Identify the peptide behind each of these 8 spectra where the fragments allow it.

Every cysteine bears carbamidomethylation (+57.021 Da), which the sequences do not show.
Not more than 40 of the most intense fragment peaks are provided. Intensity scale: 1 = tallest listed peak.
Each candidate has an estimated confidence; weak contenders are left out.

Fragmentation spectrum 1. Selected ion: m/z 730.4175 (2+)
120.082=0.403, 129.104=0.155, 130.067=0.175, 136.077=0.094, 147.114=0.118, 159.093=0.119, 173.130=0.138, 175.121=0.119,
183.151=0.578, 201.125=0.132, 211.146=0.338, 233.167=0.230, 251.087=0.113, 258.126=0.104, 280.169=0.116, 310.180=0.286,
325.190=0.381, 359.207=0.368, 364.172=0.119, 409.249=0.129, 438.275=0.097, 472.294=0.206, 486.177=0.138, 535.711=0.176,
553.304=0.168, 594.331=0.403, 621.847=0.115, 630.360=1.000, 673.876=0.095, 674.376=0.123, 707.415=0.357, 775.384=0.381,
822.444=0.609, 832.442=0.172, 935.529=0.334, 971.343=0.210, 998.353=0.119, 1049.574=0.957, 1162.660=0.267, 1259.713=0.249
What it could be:
1. LSPLNLDIGQVYK 0.99
Order not shown by the fragments: G9-Q10
Matched peaks:
y1+ 147.11
y2+ 310.18
y3+ 409.25
y5+ 594.33
y6+ 707.42
y7+ 822.44
y8+ 935.53
y9+ 1049.57
y10+ 1162.66
y11+ 1259.71
y11++ 630.36
y12++ 673.88
b2+ 201.13
y1-H2O+ 129.10
y11-NH3++ 621.85
b3-H2O+ 280.17
a2+ 173.13
int(PL-CO) 183.15
int(PL) 211.15
int(PLN) 325.19
int(PLNL) 438.28
int(PLNLD) 553.30
immonium Y 136.08
y12++ 13C 674.38

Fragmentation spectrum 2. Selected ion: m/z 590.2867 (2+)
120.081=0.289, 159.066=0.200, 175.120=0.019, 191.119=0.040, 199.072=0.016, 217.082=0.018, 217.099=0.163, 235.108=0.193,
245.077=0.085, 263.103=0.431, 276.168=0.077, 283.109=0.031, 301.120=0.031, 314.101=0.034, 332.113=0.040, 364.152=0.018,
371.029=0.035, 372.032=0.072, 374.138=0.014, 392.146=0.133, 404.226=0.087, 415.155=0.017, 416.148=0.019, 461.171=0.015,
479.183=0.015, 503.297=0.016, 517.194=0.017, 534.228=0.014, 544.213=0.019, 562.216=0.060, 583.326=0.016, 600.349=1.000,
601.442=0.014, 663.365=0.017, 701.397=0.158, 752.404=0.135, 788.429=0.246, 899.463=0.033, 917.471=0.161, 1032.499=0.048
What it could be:
1. FDESTPVQTR 0.99
Order not shown by the fragments: none
Matched peaks:
y1+ 175.12
y2+ 276.17
y3+ 404.23
y4+ 503.30
y5+ 600.35
y6+ 701.40
y7+ 788.43
y8+ 917.47
y9+ 1032.50
b2+ 263.10
b3+ 392.15
b4+ 479.18
y5-NH3+ 583.33
y8-H2O+ 899.46
b3-H2O+ 374.14
b4-H2O+ 461.17
b5-H2O+ 562.22
a2+ 235.11
a3+ 364.15
int(ES-H2O) 199.07
int(ES) 217.08
int(DE) 245.08
int(DES-H2O) 314.10
int(DES) 332.11
immonium F 120.08

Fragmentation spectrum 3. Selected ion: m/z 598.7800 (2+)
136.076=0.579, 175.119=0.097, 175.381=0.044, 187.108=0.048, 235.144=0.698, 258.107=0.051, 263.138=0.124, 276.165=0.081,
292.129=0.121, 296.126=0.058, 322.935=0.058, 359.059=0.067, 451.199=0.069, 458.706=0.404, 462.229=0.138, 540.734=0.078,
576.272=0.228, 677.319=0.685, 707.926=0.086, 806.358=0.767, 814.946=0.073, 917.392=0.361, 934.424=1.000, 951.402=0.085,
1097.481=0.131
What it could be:
1. VYQETNGETR 0.99
Order not shown by the fragments: G7-E8
Matched peaks:
y1+ 175.12
y2+ 276.17
y4+ 462.23
y5+ 576.27
y6+ 677.32
y7+ 806.36
y8+ 934.42
y9+ 1097.48
b2+ 263.14
y8-NH3+ 917.39
y8-H2O++ 458.71
y9-NH3++ 540.73
a2+ 235.14
int(QE) 258.11
int(YQ) 292.13
immonium Y 136.08

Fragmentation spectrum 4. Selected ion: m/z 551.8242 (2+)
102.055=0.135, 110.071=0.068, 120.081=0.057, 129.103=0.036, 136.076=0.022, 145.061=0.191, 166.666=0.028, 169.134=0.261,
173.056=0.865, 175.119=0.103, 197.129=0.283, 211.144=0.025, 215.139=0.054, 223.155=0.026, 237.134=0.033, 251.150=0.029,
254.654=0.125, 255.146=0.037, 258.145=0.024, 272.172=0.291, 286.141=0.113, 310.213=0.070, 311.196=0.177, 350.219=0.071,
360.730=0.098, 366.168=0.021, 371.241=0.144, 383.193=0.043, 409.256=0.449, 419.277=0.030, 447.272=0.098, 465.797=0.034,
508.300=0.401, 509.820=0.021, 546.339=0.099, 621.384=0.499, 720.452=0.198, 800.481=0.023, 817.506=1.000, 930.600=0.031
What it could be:
1. (carb)-ELPVLHVPR 0.99
Order not shown by the fragments: none
Matched peaks:
y1+ 175.12
y2+ 272.17
y3+ 371.24
y4+ 508.30
y4++ 254.65
y5+ 621.38
y5++ 311.20
y6+ 720.45
y6++ 360.73
y7+ 817.51
y7++ 409.26
y8++ 465.80
b1+ 173.06
b2+ 286.14
b3+ 383.19
y2-NH3+ 255.15
y7-NH3+ 800.48
a1+ 145.06
a2+ 258.15
int(PV-CO) 169.13
int(PV) 197.13
int(LP) 211.14
int(LH-CO) 223.16
int(HV) 237.13
int(LH) 251.15
int(LPV) 310.21
int(VLH) 350.22
int(PVLH) 447.27
int(PVLHV) 546.34
immonium E 102.06
immonium H 110.07

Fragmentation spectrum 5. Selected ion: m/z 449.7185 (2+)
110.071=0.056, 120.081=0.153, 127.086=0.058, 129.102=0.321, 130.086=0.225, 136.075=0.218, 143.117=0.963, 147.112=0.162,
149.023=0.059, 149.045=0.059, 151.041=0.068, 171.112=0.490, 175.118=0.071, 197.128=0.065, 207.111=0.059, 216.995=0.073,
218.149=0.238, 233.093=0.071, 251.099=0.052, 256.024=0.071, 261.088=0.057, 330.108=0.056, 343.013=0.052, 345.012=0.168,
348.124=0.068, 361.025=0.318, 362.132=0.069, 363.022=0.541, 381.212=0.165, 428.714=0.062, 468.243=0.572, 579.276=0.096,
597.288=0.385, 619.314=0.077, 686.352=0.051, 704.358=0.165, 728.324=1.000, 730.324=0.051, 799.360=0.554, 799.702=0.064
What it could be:
1. VAMESYAK 0.99
Order not shown by the fragments: none
Matched peaks:
y1+ 147.11
y2+ 218.15
y3+ 381.21
y4+ 468.24
y5+ 597.29
y6+ 728.32
y7+ 799.36
b2+ 171.11
y1-H2O+ 129.10
y1-NH3+ 130.09
y5-H2O+ 579.28
a2+ 143.12
int(ME-CO) 233.09
int(SY) 251.10
int(ME) 261.09
int(MES-H2O) 330.11
int(MES) 348.12
immonium Y 136.08

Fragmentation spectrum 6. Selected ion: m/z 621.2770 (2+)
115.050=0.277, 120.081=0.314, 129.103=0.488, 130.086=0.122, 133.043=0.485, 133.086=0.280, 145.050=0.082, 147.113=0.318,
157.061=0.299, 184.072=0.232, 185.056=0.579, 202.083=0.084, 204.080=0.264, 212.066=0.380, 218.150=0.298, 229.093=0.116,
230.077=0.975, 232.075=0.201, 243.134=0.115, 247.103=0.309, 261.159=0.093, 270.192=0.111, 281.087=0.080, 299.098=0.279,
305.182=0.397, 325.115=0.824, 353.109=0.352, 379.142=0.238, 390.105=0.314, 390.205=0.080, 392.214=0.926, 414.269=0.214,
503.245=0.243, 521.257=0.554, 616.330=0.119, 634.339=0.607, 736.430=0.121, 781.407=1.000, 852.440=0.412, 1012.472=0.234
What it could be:
1. N(deam)NCAFLESSAK 0.50
2. NN(deam)CAFLESSAK 0.50
The site of the modification is ambiguous.
Matched peaks for the leading candidate:
y1+ 147.11
y2+ 218.15
y3+ 305.18
y4+ 392.21
y5+ 521.26
y6+ 634.34
y7+ 781.41
y8+ 852.44
y9+ 1012.47
b2+ 230.08
b3+ 390.11
y1-H2O+ 129.10
y1-NH3+ 130.09
y5-H2O+ 503.25
y6-H2O+ 616.33
b2-H2O+ 212.07
a2+ 202.08
int(CA-CO) 204.08
int(CA) 232.08
int(LE) 243.13
int(FL) 261.16
int(CAF) 379.14
int(FLE) 390.21
immonium F 120.08
immonium C(cam) 133.04

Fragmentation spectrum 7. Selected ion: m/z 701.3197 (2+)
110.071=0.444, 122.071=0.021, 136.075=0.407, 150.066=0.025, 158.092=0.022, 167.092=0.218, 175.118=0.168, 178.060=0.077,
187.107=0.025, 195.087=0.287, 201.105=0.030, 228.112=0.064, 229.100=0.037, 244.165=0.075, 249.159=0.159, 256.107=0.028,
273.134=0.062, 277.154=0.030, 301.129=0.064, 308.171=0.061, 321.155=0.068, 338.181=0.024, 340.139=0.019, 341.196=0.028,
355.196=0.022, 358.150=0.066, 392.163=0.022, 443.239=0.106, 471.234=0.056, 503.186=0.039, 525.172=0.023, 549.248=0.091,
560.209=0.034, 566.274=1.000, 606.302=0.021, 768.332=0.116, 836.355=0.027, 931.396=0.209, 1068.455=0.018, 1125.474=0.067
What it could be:
1. YLGHYSDPMYR 0.99
Order not shown by the fragments: Y1-L2, S6-D7, P8-M9
Matched peaks:
y1+ 175.12
y2+ 338.18
y4+ 566.27
y6+ 768.33
y7+ 931.40
y8+ 1068.46
y9+ 1125.47
b2+ 277.15
b4+ 471.23
b7+ 836.36
y1-NH3+ 158.09
y2-NH3+ 321.16
y4-NH3+ 549.25
a2+ 249.16
a4+ 443.24
int(GH-CO) 167.09
int(GH) 195.09
int(PM-CO) 201.11
int(PM) 229.10
int(HY-CO) 273.13
int(HY) 301.13
int(LGH) 308.17
int(GHY) 358.15
int(PMY) 392.16
int(HYSD) 503.19
immonium H 110.07
immonium Y 136.08

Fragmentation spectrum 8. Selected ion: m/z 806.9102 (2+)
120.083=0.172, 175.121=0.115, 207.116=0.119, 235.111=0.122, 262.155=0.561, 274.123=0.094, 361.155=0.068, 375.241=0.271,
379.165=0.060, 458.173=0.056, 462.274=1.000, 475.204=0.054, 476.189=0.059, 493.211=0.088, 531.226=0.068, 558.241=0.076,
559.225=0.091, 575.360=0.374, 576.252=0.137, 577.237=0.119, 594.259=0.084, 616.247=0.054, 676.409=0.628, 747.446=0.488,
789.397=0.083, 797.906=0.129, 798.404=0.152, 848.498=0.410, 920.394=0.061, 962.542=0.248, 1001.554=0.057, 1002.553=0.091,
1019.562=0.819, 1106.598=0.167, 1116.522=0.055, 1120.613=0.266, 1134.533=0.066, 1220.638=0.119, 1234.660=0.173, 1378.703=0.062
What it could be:
1. FSGSNSGNTATLTISR 0.85
Order not shown by the fragments: F1-S2, G3-S4, S6-T13
Matched peaks:
y1+ 175.12
y2+ 262.16
y3+ 375.24
y11+ 1120.61
y12+ 1234.66
y14+ 1378.70
b2+ 235.11
b4+ 379.17
b5+ 493.21
b3-H2O+ 274.12
b4-H2O+ 361.16
b5-H2O+ 475.20
b5-NH3+ 476.19
a2+ 207.12
prec-H2O++ 797.91
prec-NH3++ 798.40
immonium F 120.08

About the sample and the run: In terms of species, the sample is from Homo sapiens. Which fragmentation method? HCD.